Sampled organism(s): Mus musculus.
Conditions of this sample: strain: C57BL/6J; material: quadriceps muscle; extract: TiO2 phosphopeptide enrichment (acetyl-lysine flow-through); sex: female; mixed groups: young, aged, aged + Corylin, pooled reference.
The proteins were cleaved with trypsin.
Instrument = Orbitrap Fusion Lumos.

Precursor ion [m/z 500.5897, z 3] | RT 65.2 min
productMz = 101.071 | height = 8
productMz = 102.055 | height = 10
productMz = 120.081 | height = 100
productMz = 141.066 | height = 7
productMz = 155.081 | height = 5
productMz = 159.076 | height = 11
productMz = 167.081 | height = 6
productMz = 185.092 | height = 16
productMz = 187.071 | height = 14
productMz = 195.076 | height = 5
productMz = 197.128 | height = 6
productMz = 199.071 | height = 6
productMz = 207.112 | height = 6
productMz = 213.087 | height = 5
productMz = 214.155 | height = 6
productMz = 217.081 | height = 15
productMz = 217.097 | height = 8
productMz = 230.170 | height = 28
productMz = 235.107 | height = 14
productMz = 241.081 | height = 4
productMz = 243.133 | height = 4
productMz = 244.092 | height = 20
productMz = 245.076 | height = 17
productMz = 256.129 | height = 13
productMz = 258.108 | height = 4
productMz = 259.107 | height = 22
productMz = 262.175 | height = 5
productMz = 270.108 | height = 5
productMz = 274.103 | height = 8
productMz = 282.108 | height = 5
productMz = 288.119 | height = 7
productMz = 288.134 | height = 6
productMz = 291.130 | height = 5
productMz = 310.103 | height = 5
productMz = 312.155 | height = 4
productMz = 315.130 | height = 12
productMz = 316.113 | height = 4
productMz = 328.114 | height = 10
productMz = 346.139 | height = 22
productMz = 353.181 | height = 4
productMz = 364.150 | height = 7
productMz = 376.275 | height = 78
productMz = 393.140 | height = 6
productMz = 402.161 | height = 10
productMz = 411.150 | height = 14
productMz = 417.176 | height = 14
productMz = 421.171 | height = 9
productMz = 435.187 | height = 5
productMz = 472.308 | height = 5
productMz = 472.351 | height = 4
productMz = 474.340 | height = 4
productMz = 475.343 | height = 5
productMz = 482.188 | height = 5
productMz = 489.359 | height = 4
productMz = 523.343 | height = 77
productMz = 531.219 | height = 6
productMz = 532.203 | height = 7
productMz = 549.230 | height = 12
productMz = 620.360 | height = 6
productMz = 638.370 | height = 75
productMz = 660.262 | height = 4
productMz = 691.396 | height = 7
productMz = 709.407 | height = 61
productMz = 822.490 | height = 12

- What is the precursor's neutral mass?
  1498.747 Da, calculated as (m/z − 1.00728) × 3.

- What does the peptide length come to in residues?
  A total of 11 residues.

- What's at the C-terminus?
  The residue is lysine (K).

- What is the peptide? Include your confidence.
  [+42.0106]-SFSADQIADFK[+229.1629]
Match probability: 0.99

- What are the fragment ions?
  120.081: immonium F; 376.275: y1; 523.343: y2; 638.370: y3; 709.407: y4; 230.170: cleaved tag; 346.139: b3-H2O; 259.107: b2-H2O; 244.092: DQ internal; 417.176: b4-H2O; 187.071: AD internal; 235.107: FS internal; 315.130: ADQ internal; 822.490: y5; 159.076: SA internal; 102.055: a1; 402.161: SADQ internal; 421.171: FSAD internal; 101.071: immonium Q; 217.097: FS-H2O internal; 274.103: SAD internal; 691.396: y4-H2O; 532.203: b5-H2O; 364.150: b3; 141.066: SA-H2O internal; 620.360: y3-H2O; 207.112: FS-CO internal; 435.187: b4; 262.175: y2^2; 660.262: b6-H2O

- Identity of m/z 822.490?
  m/z 822.490 is assigned as y5, that is, the last 5 residues (IADFK), charge 1+.

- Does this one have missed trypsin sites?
  The peptide contains none.